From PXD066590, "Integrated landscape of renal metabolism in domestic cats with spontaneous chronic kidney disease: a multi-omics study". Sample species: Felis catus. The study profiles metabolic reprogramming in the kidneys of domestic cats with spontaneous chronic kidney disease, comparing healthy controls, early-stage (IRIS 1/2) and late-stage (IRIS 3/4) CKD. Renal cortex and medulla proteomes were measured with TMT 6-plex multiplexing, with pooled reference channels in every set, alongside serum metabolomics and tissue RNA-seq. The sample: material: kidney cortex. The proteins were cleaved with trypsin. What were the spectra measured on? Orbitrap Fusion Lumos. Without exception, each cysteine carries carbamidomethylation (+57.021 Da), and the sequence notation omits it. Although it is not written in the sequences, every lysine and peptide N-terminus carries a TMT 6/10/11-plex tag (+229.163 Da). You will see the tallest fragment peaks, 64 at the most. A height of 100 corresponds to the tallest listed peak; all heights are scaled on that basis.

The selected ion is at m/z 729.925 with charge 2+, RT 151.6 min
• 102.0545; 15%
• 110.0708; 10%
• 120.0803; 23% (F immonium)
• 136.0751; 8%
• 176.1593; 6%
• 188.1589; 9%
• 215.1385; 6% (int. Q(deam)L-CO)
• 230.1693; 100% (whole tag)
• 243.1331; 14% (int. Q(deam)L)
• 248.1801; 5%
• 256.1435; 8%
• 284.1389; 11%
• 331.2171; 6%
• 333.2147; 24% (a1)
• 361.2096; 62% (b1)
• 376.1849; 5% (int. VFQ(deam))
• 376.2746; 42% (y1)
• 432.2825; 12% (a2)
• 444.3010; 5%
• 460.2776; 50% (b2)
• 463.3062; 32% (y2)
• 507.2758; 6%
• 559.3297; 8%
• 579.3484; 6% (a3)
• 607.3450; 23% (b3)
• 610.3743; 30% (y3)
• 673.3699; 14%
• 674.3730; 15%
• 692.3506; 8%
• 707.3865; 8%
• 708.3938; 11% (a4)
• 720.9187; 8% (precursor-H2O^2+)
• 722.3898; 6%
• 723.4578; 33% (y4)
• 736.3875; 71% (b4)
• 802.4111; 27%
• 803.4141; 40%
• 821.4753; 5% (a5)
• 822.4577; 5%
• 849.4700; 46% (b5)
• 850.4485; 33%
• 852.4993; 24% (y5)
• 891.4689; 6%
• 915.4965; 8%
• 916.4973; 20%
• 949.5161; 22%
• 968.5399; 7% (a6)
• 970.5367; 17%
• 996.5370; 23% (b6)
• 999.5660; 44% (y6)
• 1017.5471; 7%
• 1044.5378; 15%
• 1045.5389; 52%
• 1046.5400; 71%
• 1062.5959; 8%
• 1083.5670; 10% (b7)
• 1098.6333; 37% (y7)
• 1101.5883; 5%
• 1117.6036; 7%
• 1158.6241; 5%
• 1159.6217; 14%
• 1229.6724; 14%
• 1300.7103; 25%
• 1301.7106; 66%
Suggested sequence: MVFQ(deam)LFSK
Assignment confidence: 99%
Could also be: none close
Modified residues: deamidation on Q4; Molecular formula: C64[13C]8H113N11[15N]2O16S; Calculated monoisotopic mass: 1457.8358 Da; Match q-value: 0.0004; Species: Felis catus; Neutral mass: 1457.835 Da; Residues whose order the peaks leave open: none